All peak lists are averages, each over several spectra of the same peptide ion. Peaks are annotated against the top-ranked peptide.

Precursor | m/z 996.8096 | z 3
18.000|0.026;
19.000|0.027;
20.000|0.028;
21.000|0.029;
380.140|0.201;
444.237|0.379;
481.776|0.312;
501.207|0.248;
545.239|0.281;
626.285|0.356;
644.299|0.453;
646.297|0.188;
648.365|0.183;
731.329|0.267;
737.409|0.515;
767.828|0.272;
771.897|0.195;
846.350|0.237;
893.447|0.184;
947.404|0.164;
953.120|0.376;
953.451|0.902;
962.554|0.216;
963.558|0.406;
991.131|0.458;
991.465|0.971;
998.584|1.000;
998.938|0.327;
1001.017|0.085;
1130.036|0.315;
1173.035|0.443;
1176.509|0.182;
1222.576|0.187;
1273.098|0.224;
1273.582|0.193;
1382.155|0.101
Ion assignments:
380.140 int. SYE
444.237 y4
481.776 y9 2+
545.239 b5
626.285 b6-H2O
644.299 b6
648.365 int. PKPPVE
731.329 b7
737.409 y7
846.350 b8
947.404 b9
953.120 y27 3+
953.451 y27 3+ iso1
962.554 y9
991.131 p-NH3 3+
991.465 p-NH3 3+ iso1
1173.035 y22 2+
1222.576 y23 2+
1273.098 b24 2+
1273.582 b24 2+ iso1
Candidates: {"MPSQTVSDTQESGVSYEEAPKPPVEAPK": "85%"}
Elemental formula: C128H202N32O48S; Monoisotopic mass: 2987.4070 Da; Share of listed intensity explained: 67%; Backbone bonds with an ion: 9 of 27

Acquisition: This sample is of Zea mays origin. Fragment ions were generated by CID.